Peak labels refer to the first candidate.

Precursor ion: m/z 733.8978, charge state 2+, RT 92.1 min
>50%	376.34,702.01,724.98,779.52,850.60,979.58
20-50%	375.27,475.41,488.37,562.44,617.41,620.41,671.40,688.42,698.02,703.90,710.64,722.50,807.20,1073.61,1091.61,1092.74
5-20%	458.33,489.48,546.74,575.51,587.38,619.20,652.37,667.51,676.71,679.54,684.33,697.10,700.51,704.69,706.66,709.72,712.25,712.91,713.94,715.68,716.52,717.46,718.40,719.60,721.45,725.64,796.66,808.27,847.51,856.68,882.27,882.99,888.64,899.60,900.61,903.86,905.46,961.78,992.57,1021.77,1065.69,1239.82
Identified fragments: 376.34 -> y1; 475.41 -> y2; 562.44 -> y3; 722.50 -> y4; 779.52 -> y5; 850.60 -> y6; 979.58 -> y7; 1092.74 -> y8; 1239.82 -> y9; 620.41 -> y9++; 375.27 -> b3; 488.37 -> b4; 617.41 -> b5; 688.42 -> b6; 905.46 -> b8; 992.57 -> b9; 1091.61 -> b10; 458.33 -> y2-NH3; 671.40 -> b6-NH3; 1073.61 -> b10-H2O; 724.98 -> precursor-H2O++; 489.48 -> b4 13C
Proposed sequence: NLFIEAGC(+57.02)SVK(+229.16) - confident
Mass error: +0.6 ppm
Intensity explained: 62%
Bonds covered: 9 of 10
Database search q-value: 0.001
Protein match: Polypyrimidine tract-binding protein 3 (PTBP3, O95758)
Protein positions: 493-503
Observed mass: 1465.781 Da
Stretches of unproven order: N1-L2

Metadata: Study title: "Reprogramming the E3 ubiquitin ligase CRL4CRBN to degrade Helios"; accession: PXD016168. This sample is of Homo sapiens origin. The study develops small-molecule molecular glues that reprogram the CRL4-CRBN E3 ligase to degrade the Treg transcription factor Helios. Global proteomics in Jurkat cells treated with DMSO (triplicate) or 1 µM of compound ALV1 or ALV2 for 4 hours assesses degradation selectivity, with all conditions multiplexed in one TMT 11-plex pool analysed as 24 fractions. The enzyme used for digestion was trypsin. Spectra from Orbitrap Fusion Lumos, fragmentation method CID. Fragment masses are of low resolution, good to about 0.5 m/z.